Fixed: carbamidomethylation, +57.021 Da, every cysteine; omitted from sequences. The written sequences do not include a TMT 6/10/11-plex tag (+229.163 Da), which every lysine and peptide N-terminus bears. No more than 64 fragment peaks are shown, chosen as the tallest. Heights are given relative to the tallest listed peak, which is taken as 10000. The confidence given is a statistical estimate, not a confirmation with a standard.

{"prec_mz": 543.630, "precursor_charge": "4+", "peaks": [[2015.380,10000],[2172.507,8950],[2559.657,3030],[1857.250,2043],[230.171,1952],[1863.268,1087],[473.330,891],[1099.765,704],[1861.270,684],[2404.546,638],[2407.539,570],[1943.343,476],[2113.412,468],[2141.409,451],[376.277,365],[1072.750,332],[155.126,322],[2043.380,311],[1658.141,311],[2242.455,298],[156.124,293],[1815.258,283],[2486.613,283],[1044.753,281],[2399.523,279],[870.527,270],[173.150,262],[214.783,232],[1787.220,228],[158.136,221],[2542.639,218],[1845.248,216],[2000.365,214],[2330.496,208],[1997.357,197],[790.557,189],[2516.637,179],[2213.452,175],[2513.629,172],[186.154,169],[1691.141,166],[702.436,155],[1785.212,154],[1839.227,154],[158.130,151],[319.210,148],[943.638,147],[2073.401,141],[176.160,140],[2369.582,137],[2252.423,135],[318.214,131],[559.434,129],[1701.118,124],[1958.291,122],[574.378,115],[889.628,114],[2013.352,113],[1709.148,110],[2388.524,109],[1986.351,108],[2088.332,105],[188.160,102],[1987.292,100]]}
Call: QKKPLVGKK (good, 90%)
PTMs: only the fixed ones
Bonds covered: 4 of 8
Protein match: Large ribosomal subunit protein uL4 (RPL4, P36578)
Residues: 392-400
Measured neutral mass: 2170.491 Da
Stretches of unproven order: Q1-K3, P4-L5, G7-K8
Peak assignments: 230.171 = intact tag; 1099.765 = y6+; 376.277 = y1+; 1072.750 = b3+; 1044.753 = a3+; 790.557 = y3+; 889.628 = y4+

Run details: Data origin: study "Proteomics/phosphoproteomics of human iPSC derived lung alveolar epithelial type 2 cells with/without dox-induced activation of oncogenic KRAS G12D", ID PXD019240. The sample is from Homo sapiens. The sample: strain: iPSC line with NKX2-1 GFP and SFTPC tdTomato reporters; material: iPSC-derived alveolar epithelial type 2 cells; genotype: doxycycline-inducible KRAS G12D in AAVS1; extract: phosphopeptide enrichment; tmt mix: doxycycline vs vehicle. For digestion, trypsin was used. Acquisition was done on Q Exactive HF-X. Where isotope peaks gave a fragment's charge, it was converted to its singly charged m/z.